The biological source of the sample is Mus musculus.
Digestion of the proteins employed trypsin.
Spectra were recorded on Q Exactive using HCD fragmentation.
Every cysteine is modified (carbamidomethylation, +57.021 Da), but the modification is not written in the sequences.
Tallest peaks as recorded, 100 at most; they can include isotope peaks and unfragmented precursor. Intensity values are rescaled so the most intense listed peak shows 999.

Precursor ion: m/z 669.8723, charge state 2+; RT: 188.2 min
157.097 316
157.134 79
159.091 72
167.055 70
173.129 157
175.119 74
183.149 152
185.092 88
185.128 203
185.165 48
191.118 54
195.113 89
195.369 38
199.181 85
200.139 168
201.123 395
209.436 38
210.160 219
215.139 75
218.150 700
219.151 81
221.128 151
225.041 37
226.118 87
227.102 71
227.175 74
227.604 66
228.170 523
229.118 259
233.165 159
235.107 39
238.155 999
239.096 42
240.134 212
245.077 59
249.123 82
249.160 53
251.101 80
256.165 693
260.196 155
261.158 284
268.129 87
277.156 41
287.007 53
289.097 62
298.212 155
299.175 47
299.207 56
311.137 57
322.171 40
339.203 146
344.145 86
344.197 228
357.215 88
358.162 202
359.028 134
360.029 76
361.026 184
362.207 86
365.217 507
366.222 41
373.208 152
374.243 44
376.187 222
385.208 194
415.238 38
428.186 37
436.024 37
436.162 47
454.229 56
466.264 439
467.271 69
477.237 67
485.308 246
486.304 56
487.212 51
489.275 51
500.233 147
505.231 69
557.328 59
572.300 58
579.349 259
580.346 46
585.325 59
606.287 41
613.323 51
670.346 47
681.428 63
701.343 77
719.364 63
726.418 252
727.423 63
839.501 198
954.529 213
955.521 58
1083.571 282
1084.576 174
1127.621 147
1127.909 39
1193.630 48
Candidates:
* [+27.9949]-KVEDLFLTFAK (prob. 0.90)
Modified residues: formylation on the N-terminus | Formula: C64H99N13O18 | Precursor error: +5.2 ppm | Intensity explained: 64% | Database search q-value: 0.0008 | Protein: Spectrin alpha chain, non-erythrocytic 1 (Sptan1, P16546) | Position in protein: 2088-2098 | Neutral mass: 1337.730 Da | Stretches of unproven order: A10-K11
Labelled peaks: 218.15 (y2+ +AK), 365.22 (y3+ +F), 466.26 (y4+ +T), 579.35 (y5+ +L), 726.42 (y6+ +F), 839.50 (y7+ +L), 954.53 (y8+ +D), 1083.57 (y9+ +E), 157.10 (b1+ +[+27.9949]-K), 256.17 (b2+ +V), 385.21 (b3+ +E), 500.23 (b4+ +D), 613.32 (b5+ +L), 200.14 (y2-H2O+), 201.12 (y2-NH3+), 238.16 (b2-H2O+), 228.17 (a2+), 357.22 (a3+), 585.33 (a5+), 215.14 (internal LT), 221.13 (internal TF-CO), 229.12 (internal VE), 233.17 (internal LF-CO), 245.08 (internal ED), 249.12 (internal TF), 261.16 (internal LF), 344.15 (internal VED), 344.20 (internal FLT-H2O), 358.16 (internal EDL), 362.21 (internal FLT), 374.24 (internal LFL), 376.19 (internal DLF), 505.23 (internal EDLF), 219.15 (y2+ iso1), 366.22 (y3+ iso1), 467.27 (y4+ iso1), 727.42 (y6+ iso1), 1084.58 (y9+ iso1)